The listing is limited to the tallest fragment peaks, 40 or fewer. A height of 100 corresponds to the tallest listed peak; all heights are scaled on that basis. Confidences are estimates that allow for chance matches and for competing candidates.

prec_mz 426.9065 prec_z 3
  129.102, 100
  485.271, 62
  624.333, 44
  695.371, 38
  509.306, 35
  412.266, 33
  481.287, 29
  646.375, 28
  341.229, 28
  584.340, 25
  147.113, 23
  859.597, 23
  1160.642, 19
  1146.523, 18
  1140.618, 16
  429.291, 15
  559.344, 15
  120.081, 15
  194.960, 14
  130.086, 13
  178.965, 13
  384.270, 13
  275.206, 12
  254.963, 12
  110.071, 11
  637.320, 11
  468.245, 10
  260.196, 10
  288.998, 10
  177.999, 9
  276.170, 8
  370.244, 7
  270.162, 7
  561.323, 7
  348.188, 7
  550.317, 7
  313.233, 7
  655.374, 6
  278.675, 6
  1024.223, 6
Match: KLQDVADSFKK, very strong, 99%
Elemental formula: C57H95N15O18
Calculated monoisotopic mass: 1277.6980 Da
Precursor mass error: -0.2 ppm
Intensity explained: 52%
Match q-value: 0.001
Measured neutral mass: 1277.698 Da
Order taken from the database: K1-Q3, S8-F9
Assignments: [(147.113, "y1 +K"), (275.206, "y2 +K"), (509.306, "y4 +SF"), (624.333, "y5 +D"), (695.371, "y6 +A"), (348.188, "y6 2+"), (370.244, "b3 +KLQ"), (485.271, "b4 +D"), (584.340, "b5 +V"), (655.374, "b6 +A"), (129.102, "y1-H2O"), (130.086, "y1-NH3"), (468.245, "b4-NH3"), (120.081, "imm(F)")]

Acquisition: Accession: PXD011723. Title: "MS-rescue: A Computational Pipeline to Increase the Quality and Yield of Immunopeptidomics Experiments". Species sampled: Homo sapiens. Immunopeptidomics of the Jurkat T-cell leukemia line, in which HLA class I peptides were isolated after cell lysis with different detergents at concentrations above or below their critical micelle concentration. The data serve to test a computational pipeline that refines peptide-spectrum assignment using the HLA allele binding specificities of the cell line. The sample: strain: Jurkat; material: cells; health: T-cell acute lymphoblastic leukemia; treatment: lysis with sodium deoxycholate; dose: 0.25% (w/v); extract: HLA class I immunoprecipitation (W6/32); fraction: pooled even fractions. Was there a digestion step? No, the peptides were measured without protease treatment. Recorded on Orbitrap Fusion Lumos.